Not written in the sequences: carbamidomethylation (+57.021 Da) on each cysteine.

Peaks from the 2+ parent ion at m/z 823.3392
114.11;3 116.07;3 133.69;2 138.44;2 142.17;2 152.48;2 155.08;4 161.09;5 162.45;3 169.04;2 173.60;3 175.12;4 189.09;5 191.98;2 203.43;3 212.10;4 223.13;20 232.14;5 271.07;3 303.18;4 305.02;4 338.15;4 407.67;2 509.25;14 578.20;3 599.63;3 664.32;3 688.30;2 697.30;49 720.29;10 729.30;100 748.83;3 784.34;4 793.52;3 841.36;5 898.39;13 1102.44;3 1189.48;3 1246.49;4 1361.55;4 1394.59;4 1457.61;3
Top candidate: STPGGGSGM[Oxidation]GGSGMGGYGR, 0.99
Modifications: oxidation on M9; Calculated monoisotopic mass: 1644.6621 Da; Precursor error: +1.1 ppm; Cleavages seen: 11 of 18; From protein: Heterogeneous nuclear ribonucleoprotein H3 (HNRNPH3, P31942); Taxon: Homo sapiens; Order not fixed by the main ion series: S1-T2, P3-G5, G8-M9, G13-M14, G15-Y17
Identified fragments: 175.12 -> y1, 232.14 -> y2, 509.25 -> y5, 697.30 -> y7, 784.34 -> y8, 841.36 -> y9, 898.39 -> y10, 1102.44 -> y12, 1189.48 -> y13, 1246.49 -> y14, 729.30 -> y17 2+, 189.09 -> b2, 720.29 -> y17-H2O 2+, 161.09 -> a2, 155.08 -> int PG, 212.10 -> int PGG

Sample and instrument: Species: Homo sapiens. Recorded for this sample: material: kidney tissue; method: LC-MS/MS, Q Exactive HF. MS/MS fragmentation: HCD.